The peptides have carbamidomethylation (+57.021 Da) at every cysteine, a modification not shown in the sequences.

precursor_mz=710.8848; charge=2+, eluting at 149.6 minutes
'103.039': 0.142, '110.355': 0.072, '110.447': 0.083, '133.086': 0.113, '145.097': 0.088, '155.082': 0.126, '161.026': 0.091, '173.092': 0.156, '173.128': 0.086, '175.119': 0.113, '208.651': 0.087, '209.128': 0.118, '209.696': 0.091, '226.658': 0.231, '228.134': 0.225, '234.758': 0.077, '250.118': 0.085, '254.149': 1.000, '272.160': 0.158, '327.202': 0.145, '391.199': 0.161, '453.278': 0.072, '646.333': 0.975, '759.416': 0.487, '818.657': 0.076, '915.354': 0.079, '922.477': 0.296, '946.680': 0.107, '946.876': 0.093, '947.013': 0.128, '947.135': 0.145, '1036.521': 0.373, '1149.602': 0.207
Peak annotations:
mz,ion
145.097,a2
155.082,b2-H2O
173.092,b2
175.119,y1
228.134,int(LN)
254.149,b3-H2O
272.160,b3
327.202,int(VLN)
391.199,int(LNY)
646.333,y5
759.416,y6
922.477,y7
1036.521,y8
1149.602,y9
Putative peptide: ATVLNYLPTCIR
Probability correct: 0.99
Other possibilities: none in contention
PTMs: only the fixed ones; Monoisotopic mass: 1419.7544 Da; Residues whose order the peaks leave open: A1-T2, P8-I11

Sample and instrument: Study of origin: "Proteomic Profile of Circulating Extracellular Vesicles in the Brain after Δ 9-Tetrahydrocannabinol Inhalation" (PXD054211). Origin (species): Rattus norvegicus. Digested with trypsin. Measurements were performed with Q Exactive HF-X as the instrument.